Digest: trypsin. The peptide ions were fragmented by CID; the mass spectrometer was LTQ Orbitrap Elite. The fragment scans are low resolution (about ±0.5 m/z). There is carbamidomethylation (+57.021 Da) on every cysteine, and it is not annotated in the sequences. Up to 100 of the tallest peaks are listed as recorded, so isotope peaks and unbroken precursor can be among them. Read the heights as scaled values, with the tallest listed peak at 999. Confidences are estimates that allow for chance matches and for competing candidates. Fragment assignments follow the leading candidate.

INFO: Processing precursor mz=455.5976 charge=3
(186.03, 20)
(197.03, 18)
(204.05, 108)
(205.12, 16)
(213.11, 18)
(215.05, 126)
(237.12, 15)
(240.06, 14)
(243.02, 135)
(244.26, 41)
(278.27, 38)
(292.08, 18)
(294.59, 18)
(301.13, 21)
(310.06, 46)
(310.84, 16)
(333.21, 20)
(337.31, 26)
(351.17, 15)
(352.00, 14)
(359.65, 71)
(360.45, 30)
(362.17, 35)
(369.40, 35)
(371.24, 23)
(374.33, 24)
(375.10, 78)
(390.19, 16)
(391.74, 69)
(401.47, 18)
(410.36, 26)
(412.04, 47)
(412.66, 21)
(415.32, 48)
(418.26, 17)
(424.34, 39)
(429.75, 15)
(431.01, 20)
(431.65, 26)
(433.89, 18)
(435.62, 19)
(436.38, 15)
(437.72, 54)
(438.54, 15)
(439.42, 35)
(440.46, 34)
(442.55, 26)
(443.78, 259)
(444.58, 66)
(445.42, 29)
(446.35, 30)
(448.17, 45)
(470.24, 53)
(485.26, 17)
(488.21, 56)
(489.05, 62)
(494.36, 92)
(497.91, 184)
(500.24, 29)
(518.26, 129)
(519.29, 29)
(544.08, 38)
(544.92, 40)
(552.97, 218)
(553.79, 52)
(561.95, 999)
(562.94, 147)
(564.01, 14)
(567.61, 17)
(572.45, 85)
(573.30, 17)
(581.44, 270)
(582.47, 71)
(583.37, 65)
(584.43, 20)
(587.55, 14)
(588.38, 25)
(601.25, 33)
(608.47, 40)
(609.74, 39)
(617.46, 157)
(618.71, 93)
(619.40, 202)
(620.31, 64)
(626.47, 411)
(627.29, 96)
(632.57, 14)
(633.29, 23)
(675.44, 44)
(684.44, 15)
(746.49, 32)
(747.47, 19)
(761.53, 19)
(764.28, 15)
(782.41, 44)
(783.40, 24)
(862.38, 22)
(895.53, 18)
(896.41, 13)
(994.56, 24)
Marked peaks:
- y10++, 561.95
- y11++, 626.47
- b10++, 581.44
- b8-H2O++, 443.78
- y10-H2O++, 552.97
- y6, 619.40
- y9++, 497.91
- y11-H2O++, 617.46
- b2, 243.02
- y5, 518.26
- a2, 215.05
- y2, 204.05
- b10-H2O++, 572.45
- y7++, 391.74
- y6 iso1, 620.31
- b4, 470.24
- y8++, 448.17
- y7, 782.41
- b7++, 424.34
- b6, 746.49
- y5-H2O, 500.24
- y5 iso1, 519.29
- y9, 994.56
- y7 iso1, 783.40
- b3, 371.24
- y3, 333.21
- b6 iso1, 747.47
Best match: IEKVIYTGKEGK [99%]
Calculated mass: 1363.7711 Da; Precursor mass error: -0.1 ppm; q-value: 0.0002; Source protein: Methylcytosine dioxygenase TET3 (TET3, O43151); Residues: 872-883; Taxon: Homo sapiens; Observed mass: 1363.771 Da